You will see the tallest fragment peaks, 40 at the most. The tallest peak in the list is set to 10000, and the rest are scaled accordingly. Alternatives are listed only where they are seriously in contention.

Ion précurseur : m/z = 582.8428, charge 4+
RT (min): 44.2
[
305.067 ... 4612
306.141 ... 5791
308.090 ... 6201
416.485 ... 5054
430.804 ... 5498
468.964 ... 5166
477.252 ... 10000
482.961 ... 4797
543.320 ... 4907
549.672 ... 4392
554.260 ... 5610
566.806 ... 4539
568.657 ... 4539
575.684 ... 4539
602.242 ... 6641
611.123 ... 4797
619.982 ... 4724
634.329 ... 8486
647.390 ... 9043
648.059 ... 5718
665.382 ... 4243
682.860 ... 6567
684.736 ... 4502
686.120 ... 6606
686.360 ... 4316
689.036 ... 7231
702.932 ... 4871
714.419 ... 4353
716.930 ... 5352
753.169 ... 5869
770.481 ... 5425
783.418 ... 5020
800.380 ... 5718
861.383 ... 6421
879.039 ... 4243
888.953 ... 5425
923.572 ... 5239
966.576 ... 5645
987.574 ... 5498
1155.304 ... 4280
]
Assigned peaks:
| m/z | ion |
|---|---|
| 770.481 | y8 |
Peptide call: AEGQVLVLDGRGHLLGRLAAIVA [about even]
Neutral mass: 2327.342 Da

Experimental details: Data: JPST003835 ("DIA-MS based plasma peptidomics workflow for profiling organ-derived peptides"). Sampled organism(s): Mus musculus. The sample: material: liver; extract: endogenous peptide extract. Protease treatment was omitted before the peptides were measured. Instrument of acquisition: timsTOF HT.